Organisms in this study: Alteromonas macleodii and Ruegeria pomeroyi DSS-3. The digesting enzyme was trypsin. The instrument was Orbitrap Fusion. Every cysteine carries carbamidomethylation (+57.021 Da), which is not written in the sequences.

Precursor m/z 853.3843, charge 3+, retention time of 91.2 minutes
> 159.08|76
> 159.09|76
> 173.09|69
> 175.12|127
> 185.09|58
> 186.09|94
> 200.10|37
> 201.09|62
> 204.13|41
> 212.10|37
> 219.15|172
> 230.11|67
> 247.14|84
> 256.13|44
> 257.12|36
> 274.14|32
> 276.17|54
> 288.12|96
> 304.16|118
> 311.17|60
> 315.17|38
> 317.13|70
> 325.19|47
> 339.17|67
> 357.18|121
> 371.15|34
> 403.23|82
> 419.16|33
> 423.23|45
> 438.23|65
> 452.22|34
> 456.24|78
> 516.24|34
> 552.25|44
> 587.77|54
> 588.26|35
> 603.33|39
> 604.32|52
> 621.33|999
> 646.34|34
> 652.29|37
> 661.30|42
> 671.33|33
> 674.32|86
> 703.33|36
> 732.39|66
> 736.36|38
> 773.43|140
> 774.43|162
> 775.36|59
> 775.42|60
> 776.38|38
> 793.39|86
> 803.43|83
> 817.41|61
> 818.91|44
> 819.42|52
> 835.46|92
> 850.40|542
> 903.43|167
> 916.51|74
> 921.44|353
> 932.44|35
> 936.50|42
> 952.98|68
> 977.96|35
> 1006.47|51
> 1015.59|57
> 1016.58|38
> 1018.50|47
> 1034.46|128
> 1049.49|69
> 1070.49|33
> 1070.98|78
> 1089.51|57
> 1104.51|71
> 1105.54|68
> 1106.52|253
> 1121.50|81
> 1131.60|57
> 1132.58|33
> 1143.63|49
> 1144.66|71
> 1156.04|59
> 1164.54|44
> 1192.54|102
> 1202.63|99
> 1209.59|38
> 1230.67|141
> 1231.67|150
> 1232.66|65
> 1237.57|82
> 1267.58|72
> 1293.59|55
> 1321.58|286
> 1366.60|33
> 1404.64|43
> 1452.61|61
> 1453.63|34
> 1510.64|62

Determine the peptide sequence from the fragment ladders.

The precursor ion at m/z 853.3843 carries charge 3+, so its neutral mass is 2557.131 Da.

Stepping through the y ions from the C-terminus, beginning from water plus a proton (19.018):
y1 175.12: +156.10 = R
y2 276.17: +101.05 = T
y3 423.23: +147.06 = F
y5 621.33: +198.10 = a gap that could be P + T
y6 736.36: +115.03 = D
y7 793.39: +57.03 = G
y8 850.40: +57.01 = G
y9 921.44: +71.04 = A
y10 1049.49: +128.05 = Q
y11 1106.52: +57.03 = G
y13 1366.60: +260.08 = a gap that could be E + M
Step from the last y ion to MH+: 1191.54 = a gap, not read here

From the N-terminus, the b series, with one proton (1.007) as its origin:
b(n) 674.32: +673.31 = a gap, not read here
b(n) 903.43: +229.11 = a gap that could be Q + T
b(n) 1034.46: +131.03 = M
b(n) 1121.50: +87.04 = S
b(n) 1192.54: +71.04 = A
b(n) 1321.58: +129.04 = E

Across the two ladders, b 1321.58 to the complement of y 1106.52: 131.05 = M

Result: [gap 673.31][gap 229.11]MSAEMGQAGGD[gap 198.10]FTR, incomplete where a mass is shown.

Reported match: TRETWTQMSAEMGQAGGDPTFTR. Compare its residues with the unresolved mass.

673.31: TRETW, 673.318 by calculation
229.11: TQ, 229.106 by calculation
198.10: PT, 198.100 by calculation
Calculated mass 2557.133 Da; observed 2557.131 Da.

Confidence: 99%
Identified fragments: 159.08 [int. SA]; 159.09 [imm. W]; 173.09 [int. AE-CO]; 175.12 [y1]; 186.09 [int. GQ]; 200.10 [int. QA]; 201.09 [int. AE]; 212.10 [int. TQ-H2O]; 230.11 [int. TQ]; 257.12 [int. GQA]; 276.17 [y2]; 288.12 [int. SAE]; 311.17 [y5++]; 317.13 [int. MGQ]; 371.15 [int. GDPT]; 419.16 [int. MSAE]; 423.23 [y3]; 452.22 [b7++]; 516.24 [y10-H2O++]; 552.25 [b9-H2O++]; 587.77 [b10-H2O++]; 588.26 [b10-NH3++]; 603.33 [y5-H2O]; 621.33 [y5]; 652.29 [b11-H2O++]; 661.30 [b11++]; 674.32 [b5]; 736.36 [y6]; 793.39 [y7]; 850.40 [y8]; 903.43 [b7]; 921.44 [y9]; 1006.47 [a8]; 1034.46 [b8]; 1049.49 [y10]; 1106.52 [y11]; 1121.50 [b9]; 1164.54 [a10]; 1192.54 [b10]; 1293.59 [a11]; 1321.58 [b11]; 1366.60 [y13]